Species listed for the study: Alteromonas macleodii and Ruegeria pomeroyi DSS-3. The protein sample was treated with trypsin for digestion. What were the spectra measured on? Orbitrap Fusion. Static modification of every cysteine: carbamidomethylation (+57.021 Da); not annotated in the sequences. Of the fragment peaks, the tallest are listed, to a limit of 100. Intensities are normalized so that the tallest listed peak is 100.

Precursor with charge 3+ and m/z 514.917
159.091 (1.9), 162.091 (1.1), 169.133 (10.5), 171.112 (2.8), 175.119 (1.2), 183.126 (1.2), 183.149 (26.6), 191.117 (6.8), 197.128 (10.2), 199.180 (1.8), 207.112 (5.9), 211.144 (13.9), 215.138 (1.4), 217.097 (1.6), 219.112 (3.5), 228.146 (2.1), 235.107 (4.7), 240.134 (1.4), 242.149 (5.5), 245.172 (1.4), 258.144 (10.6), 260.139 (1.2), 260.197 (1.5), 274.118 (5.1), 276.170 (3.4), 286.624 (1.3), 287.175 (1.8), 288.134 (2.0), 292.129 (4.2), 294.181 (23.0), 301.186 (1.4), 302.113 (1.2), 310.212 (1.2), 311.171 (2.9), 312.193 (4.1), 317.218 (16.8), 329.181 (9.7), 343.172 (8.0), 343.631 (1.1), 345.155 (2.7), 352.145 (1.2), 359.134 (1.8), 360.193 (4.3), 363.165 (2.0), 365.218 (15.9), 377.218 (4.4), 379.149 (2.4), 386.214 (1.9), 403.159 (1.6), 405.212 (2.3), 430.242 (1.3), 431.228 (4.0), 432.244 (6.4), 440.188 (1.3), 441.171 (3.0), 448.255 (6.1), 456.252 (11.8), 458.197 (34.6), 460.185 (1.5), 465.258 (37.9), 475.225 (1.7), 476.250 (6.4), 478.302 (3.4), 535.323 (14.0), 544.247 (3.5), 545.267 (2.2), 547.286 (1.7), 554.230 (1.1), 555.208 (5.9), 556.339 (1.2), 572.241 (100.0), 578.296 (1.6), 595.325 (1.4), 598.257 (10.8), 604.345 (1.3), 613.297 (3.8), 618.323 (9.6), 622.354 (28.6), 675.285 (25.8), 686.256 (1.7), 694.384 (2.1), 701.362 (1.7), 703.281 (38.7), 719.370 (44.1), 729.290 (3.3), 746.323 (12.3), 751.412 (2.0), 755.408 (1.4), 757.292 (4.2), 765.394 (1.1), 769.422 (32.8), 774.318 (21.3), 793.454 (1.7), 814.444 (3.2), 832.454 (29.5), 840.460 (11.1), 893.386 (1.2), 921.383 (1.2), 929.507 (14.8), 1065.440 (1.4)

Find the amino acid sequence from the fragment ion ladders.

Neutral precursor mass: 1541.729 Da, from m/z 514.917 at charge 3+.

y ladder (C-terminus first), start = water + proton (19.018):
y2 294.181: +275.163 = a gap, perhaps F + K
y3 365.218: +71.037 = A
y4 478.302: +113.084 = L/I
y5 535.323: +57.021 = G
y6 622.354: +87.031 = S
y7 769.422: +147.068 = F
y8 840.460: +71.038 = A
End of the y ladder to MH+: 702.28 = a gap (residues unknown)

For the b series, read from the N-terminus and start from a proton (1.007):
b2 228.146: +227.139 = a gap, perhaps A + R, or L/I + N, or Q + V
b3 343.172: +115.026 = D
b4 458.197: +115.025 = D
b5 572.241: +114.044 = N
b6 703.281: +131.040 = M
b7 774.318: +71.037 = A
b8 921.383: +147.065 = F
b10 1065.440: +144.057 = a gap, perhaps G + S

Putting the steps together: (227.139 Da)DDNMAFSGLA(275.163 Da). This is not a full sequence. Leu and Ile weigh the same, so both are written L.

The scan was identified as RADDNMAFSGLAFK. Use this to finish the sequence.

- RA: calculated 227.138, observed 227.139
- FK: calculated 275.163, observed 275.163
The peptide's calculated mass is 1541.730 Da.

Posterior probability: 99%
Assigned peaks: {"572.241": "b5", "703.281": "b6", "458.197": "b4", "769.422": "y7", "622.354": "y6", "675.285": "a6", "294.181": "y2", "774.318": "b7", "365.218": "y3", "535.323": "y5", "746.323": "a7", "840.460": "y8", "258.144": "internal-SGL", "329.181": "internal-SGLA", "343.172": "b3", "191.117": "internal-AF-CO", "207.112": "internal-FS-CO", "242.149": "internal-GLA", "274.118": "internal-FSG-H2O", "235.107": "internal-FS", "757.292": "b7-NH3", "292.129": "internal-FSG", "544.247": "a5", "219.112": "internal-AF", "276.170": "y2-H2O", "478.302": "y4", "441.171": "b4-NH3", "171.112": "internal-GL", "379.149": "b7-NH3++", "405.212": "internal-FSGL", "228.146": "b2", "751.412": "y7-H2O", "363.165": "internal-AFSG", "686.256": "b6-NH3", "217.097": "internal-FS-H2O", "240.134": "internal-SGL-H2O", "1065.440": "b10", "604.345": "y6-H2O", "440.188": "b4-H2O", "286.624": "b5++", "921.383": "b8", "893.386": "a8", "352.145": "b6++", "343.631": "b6-NH3++", "554.230": "b5-H2O"}